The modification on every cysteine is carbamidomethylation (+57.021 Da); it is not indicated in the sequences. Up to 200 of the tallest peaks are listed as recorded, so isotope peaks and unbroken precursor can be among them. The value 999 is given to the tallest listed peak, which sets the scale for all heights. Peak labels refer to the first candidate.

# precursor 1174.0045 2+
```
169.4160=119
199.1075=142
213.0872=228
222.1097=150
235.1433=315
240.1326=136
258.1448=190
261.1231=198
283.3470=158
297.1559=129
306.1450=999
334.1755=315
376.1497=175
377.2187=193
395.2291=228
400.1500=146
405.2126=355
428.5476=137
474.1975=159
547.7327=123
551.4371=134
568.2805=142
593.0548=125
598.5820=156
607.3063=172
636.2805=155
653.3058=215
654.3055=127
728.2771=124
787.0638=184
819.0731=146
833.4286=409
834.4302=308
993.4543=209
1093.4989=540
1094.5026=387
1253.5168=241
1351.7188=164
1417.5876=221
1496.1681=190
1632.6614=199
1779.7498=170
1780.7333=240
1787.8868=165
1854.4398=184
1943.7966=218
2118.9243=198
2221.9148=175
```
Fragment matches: 261.1231 (y2-NH3), 306.1450 (b3), 334.1755 (AYV internal), 377.2187 (a4), 405.2126 (b4), 568.2805 (b5), 636.2805 (y5-NH3), 653.3058 (y5), 654.3055 (y5 13C), 1093.4989 (y9), 1094.5026 (y9 13C), 1253.5168 (y10), 1632.6614 (y13), 1779.7498 (y14)
ID: AAYVYFTDYCPDDLFNNMK - highly likely, 90%
Formula: C107H147N23O33S2
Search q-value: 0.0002
Protein: Syntaxin binding protein 3 (stxbp3, A0A8C4GL94)
Location: 102-120
Neutral mass: 2345.994 Da
Order not fixed by the main ion series: A1-Y3, T7-Y9, P11-L14, F15-K19

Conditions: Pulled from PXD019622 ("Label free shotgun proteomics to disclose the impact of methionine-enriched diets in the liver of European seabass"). The sample comes from Dicentrarchus labrax. Sample details: material: liver; time: 85 days of feeding. Cleaved with trypsin. Measurements were performed with Q Exactive as the instrument.